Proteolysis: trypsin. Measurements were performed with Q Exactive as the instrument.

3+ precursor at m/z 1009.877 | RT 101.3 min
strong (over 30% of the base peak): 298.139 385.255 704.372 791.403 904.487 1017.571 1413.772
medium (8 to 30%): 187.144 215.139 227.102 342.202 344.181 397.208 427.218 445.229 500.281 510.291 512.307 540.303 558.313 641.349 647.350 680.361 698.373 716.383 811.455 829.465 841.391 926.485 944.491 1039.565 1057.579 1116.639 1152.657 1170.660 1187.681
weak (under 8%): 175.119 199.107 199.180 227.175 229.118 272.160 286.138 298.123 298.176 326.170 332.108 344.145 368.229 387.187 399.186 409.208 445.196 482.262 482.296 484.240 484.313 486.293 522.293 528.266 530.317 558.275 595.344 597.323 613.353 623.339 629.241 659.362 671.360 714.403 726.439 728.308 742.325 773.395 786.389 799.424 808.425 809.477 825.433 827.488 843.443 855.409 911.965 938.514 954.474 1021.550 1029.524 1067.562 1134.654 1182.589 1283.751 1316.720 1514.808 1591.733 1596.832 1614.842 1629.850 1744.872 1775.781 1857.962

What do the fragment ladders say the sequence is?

Neutral mass 3026.609 Da (precursor m/z 1009.877, 3+).

With water plus a proton (19.018) as the starting point, the y ladder from the C-terminus reads:
y1 175.119: +156.101 = R
y3 385.255: +210.136 = a gap (could be L/I + P, in either order)
y4 500.281: +115.026 = D
y5 647.350: +147.069 = F
y6 704.372: +57.022 = G
y7 791.403: +87.031 = S
y8 904.487: +113.084 = L/I
y9 1017.571: +113.084 = L/I
y10 1116.639: +99.068 = V
y11 1187.681: +71.042 = A
y12 1316.720: +129.039 = E
y13 1413.772: +97.052 = P
y14 1514.808: +101.036 = T
y15 1629.850: +115.042 = D
y16 1744.872: +115.022 = D
y17 1857.962: +113.090 = L/I
MH+ minus the last y ion: 1169.65 = unidentified residues

With a proton (1.007) as the starting point, the b ladder from the N-terminus reads:
b2 215.139: +214.132 = a gap (could be L/I + T, in either order)
b3 344.181: +129.042 = E
b4 445.229: +101.048 = T
b5 558.313: +113.084 = L/I
b6 659.362: +101.049 = T
b7 716.383: +57.021 = G
b8 829.465: +113.082 = L/I
b9 944.491: +115.026 = D
b10 1057.579: +113.088 = L/I
b11 1170.660: +113.081 = L/I
b12 1283.751: +113.091 = L/I
b ion 1614.842: +331.091 = unidentified residues

Putting the steps together: {214.132}ETLTGLDLLLDDTPEAVLLSGFD{210.136}R. This is not a full sequence. Mass does not tell L from I, so L stands for either.

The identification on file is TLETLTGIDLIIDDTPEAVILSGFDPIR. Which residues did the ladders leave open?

214.132 Da is TL, whose residues add up to 214.132.
210.136 Da is PI, whose residues add up to 210.137.
Its calculated mass is 3026.606 Da, and the precursor gives 3026.609.

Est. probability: 0.99
Peak identities: y1 175.119; a2 187.144; internal TP 199.107; internal LI-28 199.180; b2 215.139; internal PE 227.102; internal LI 227.175; internal ID 229.118; internal LTG 272.160; internal GID 286.138; internal PEA 298.139; b3-18 326.170; internal DDT 332.108; internal IDL 342.202; internal IDD 344.145; b3 344.181; y3-17 368.229; y3 385.255; internal TGID 387.187; internal PEAV 397.208; internal TPEA 399.186; b4-18 427.218; b4 445.229; y4 500.281; internal PEAVI 510.291; a5 530.317; b5-18 540.303; b5 558.313; b6-18 641.349; y5 647.350; b6 659.362; b7-18 698.373; y6 704.372; b7 716.383; y7-18 773.395; y7 791.403; b8-18 811.455; b8 829.465; y8 904.487; b9-18 926.485; b9 944.491; y9 1017.571; b10-18 1039.565; b10 1057.579; y10 1116.639; b11-18 1152.657; b11 1170.660; y11 1187.681; b12 1283.751; y12 1316.720; y13 1413.772; y14 1514.808; b15-18 1596.832; b15 1614.842; y15 1629.850; y16 1744.872; y17 1857.962